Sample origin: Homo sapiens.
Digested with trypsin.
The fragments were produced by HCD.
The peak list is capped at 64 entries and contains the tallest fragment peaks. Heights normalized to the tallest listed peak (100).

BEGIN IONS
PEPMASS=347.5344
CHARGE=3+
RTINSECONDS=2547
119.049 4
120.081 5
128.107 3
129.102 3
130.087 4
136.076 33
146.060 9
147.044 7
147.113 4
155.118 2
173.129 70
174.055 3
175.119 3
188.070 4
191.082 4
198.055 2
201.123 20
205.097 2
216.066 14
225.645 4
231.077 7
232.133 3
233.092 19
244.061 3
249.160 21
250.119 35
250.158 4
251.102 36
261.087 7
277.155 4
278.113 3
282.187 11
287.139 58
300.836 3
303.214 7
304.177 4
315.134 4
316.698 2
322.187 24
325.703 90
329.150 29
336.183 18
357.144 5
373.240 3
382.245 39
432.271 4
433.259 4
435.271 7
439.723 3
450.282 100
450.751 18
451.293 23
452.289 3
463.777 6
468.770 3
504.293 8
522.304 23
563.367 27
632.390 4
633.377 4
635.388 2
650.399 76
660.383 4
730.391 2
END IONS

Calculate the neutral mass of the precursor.
In daltons, 1039.581, from (m/z − 1.00728) × 3.

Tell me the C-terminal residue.
Lysine, i.e. K.

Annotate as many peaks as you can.
| m/z | ion |
|---|---|
| 147.113 | y1 |
| 303.214 | y2 |
| 450.282 | y3 |
| 225.645 | y3^2 |
| 563.367 | y4 |
| 282.187 | y4^2 |
| 650.399 | y5 |
| 325.703 | y5^2 |
| 382.245 | y6^2 |
| 463.777 | y7^2 |
| 278.113 | b2 |
| 129.102 | y1-H2O |
| 130.087 | y1-NH3 |
| 432.271 | y3-H2O |
| 433.259 | y3-NH3 |
| 632.390 | y5-H2O |
| 633.377 | y5-NH3 |
| 316.698 | y5-H2O^2 |
| 373.240 | y6-H2O^2 |
| 261.087 | b2-NH3 |
| 250.119 | a2 |
| 173.129 | internal LS-CO |
| 201.123 | internal LS |
| 249.160 | internal YL-CO |
| 277.155 | internal YL |
| 304.177 | internal FR |
| 504.293 | internal SIFR |
| 120.081 | imm(F) |
| 136.076 | imm(Y) |

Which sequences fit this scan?
NYLSIFRK
Confidence: very high, 99%

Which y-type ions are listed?
y1, y2, y3, y4, y5, y6 and y7.

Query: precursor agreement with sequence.
The calculated m/z is 347.5344, so the error is -0.1 ppm.

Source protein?
Calpain-1 catalytic subunit (CAPN1, P07384), residues 619 to 626.

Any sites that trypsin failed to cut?
1, C-terminal to R7.